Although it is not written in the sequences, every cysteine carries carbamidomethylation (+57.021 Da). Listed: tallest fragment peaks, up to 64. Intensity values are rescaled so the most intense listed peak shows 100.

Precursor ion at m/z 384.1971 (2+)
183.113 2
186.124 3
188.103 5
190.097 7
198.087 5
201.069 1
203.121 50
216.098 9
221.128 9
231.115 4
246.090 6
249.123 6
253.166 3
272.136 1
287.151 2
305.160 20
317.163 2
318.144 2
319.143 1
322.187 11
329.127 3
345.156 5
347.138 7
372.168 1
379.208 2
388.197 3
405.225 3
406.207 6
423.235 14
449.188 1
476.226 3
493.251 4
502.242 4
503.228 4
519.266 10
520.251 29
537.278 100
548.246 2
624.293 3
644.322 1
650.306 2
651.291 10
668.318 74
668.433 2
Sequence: VMGASFR
Confidence: 80%
Labelled peaks:
183.113 2 n/a
186.124 3 n/a
188.103 5 n/a
190.097 7 n/a
198.087 5 int GAS-H2O
201.069 1 n/a
203.121 50 a2
216.098 9 int GAS
221.128 9 n/a
231.115 4 b2
246.090 6 n/a
249.123 6 n/a
253.166 3 n/a
272.136 1 n/a
287.151 2 n/a
305.160 20 y2-NH3
317.163 2 n/a
318.144 2 n/a
319.143 1 n/a
322.187 11 y2
329.127 3 n/a
345.156 5 n/a
347.138 7 int MGAS
372.168 1 n/a
379.208 2 n/a
388.197 3 n/a
405.225 3 n/a
406.207 6 n/a
423.235 14 n/a
449.188 1 n/a
476.226 3 n/a
493.251 4 n/a
502.242 4 n/a
503.228 4 n/a
519.266 10 y5-H2O
520.251 29 y5-NH3
537.278 100 y5
548.246 2 n/a
624.293 3 n/a
644.322 1 n/a
650.306 2 y6-H2O
651.291 10 y6-NH3
668.318 74 y6
668.433 2 n/a

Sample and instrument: This sample is of Leishmania mexicana MHOM/GT/2001/U1103 origin. Recorded for this sample: strain: MHOM/GT/2001/U1103 Cas9 T7; material: flagellar skeletons (axonemes) of promastigotes; genotype: parental (Cas9 T7); extract: detergent- and salt-insoluble flagellar skeleton fraction. Digestion protease: trypsin. Instrument and fragmentation method: Q Exactive, HCD.